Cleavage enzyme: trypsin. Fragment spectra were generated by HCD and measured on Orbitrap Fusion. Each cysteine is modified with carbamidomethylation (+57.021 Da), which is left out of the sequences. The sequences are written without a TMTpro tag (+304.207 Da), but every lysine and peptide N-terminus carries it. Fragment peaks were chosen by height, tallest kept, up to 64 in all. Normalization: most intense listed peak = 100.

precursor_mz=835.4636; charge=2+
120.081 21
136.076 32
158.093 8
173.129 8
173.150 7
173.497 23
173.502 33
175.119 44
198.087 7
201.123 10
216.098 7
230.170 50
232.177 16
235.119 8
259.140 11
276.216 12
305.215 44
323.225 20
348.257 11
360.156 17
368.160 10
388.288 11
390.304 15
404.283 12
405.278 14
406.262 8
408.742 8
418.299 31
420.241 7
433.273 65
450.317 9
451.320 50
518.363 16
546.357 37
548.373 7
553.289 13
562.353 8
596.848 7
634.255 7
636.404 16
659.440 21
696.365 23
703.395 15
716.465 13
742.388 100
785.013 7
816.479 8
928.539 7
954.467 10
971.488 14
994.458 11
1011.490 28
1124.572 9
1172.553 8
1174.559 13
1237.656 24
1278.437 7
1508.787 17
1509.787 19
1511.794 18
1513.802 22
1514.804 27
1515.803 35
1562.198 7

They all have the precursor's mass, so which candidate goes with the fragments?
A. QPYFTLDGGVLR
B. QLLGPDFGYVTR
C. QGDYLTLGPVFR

Candidate B, QLLGPDFGYVTR.

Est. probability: 0.99
Peak labels:
120.081 → F immonium
136.076 → Y immonium
158.093 → y1-NH3
175.119 → y1
259.140 → y2-NH3
305.215 → intact tag
360.156 → internal-PDF
368.160 → internal-FGY
405.278 → a1
433.273 → b1
518.363 → a2
546.357 → b2
659.440 → b3
716.465 → b4
742.388 → y6
928.539 → b6
954.467 → y8
994.458 → y9-NH3
1011.490 → y9
1124.572 → y10
1237.656 → y11